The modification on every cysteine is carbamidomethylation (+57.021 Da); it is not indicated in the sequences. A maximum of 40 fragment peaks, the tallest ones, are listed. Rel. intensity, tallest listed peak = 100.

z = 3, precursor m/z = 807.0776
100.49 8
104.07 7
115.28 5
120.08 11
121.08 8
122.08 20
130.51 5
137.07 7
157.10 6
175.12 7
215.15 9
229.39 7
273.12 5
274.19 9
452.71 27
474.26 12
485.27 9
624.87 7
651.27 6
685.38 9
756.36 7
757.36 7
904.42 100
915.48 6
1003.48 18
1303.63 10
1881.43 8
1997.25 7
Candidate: LGSQVTVVEFGDAIVPSMDAEVR
Confidence: good
Calculated monoisotopic mass: 2418.2101 Da; Error: +0.4 ppm; Explained intensity: 62%; Bonds covered: 8 of 22; Organism: Physcomitrium patens; Observed mass: 2418.211 Da; Order taken from the database: L1-V5, T6-V7, V8-A13, P16-D19, A20-E21
Explained peaks: 175.12: y1, 274.19: y2, 474.26: y4, 904.42: y8, 452.71: y8²⁺, 1003.48: y9, 485.27: b5, 685.38: b7, 1303.63: b13, 273.12: internal GSQ, 120.08: immonium F

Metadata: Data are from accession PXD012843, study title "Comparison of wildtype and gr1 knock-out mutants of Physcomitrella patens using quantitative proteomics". The sample comes from Physcomitrium patens. Sample details: material: protonema; treatment: low light; mixed genotypes: wild type background (plastid roGFP2 sensor line) and gr1 knockout. Protease for the digest: trypsin. Instrument = Q Exactive; fragmentation = HCD.